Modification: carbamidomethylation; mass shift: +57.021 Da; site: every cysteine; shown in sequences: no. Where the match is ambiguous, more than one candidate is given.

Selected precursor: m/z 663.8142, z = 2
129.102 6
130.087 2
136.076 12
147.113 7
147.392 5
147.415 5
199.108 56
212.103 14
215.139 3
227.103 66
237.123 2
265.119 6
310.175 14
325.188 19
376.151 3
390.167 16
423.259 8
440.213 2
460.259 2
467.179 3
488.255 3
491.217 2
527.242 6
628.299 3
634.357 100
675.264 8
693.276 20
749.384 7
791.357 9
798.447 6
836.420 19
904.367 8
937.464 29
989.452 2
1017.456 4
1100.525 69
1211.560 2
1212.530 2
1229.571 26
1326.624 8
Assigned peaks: y1-H2O at 129.102, y1-NH3 at 130.087, immonium Y at 136.076, y1 at 147.113, a2 at 199.108, int. PN at 212.103, b2 at 227.103, int. YT-CO at 237.123, int. YT at 265.119, y2 at 310.175, int. PNL at 325.188, b3 at 390.167, y3 at 423.259, int. DPNL at 440.213, int. YTSD at 467.179, int. PNLY at 488.255, b4 at 491.217, y5 at 634.357, b6-H2O at 675.264, b6 at 693.276, y6 at 749.384, y7 at 836.420, b8 at 904.367, y8 at 937.464, b9 at 1017.456, y9 at 1100.525, y10-H2O at 1211.560, y10-NH3 at 1212.530, y10 at 1229.571, parent at 1326.624
Shortlist:
1. PEYTSDPNLYK, almost certain, 99%
PTMs: none; Calculated mass: 1325.6139 Da; Intensity explained: 92%; Bonds covered: 9 of 10; Source protein: Calreticulin (LOC113502294, A0A7E5WGW4); Measured neutral mass: 1325.614 Da; Termini: one end was not made by the enzyme; Residues whose order the peaks leave open: P7-N8

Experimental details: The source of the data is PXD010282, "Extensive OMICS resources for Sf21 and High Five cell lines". Species listed for the study: Spodoptera frugiperda and Trichoplusia ni. Sample conditions: strain: High Five; material: cells; extract: tryptic peptides, high pH reversed-phase prefractionated; method: MaxQuant Andromeda peak list, HCD FTMS. Cleavage enzyme: trypsin. The peak lists were processed by MaxQuant, which moves fragments of known charge to their 1+ m/z.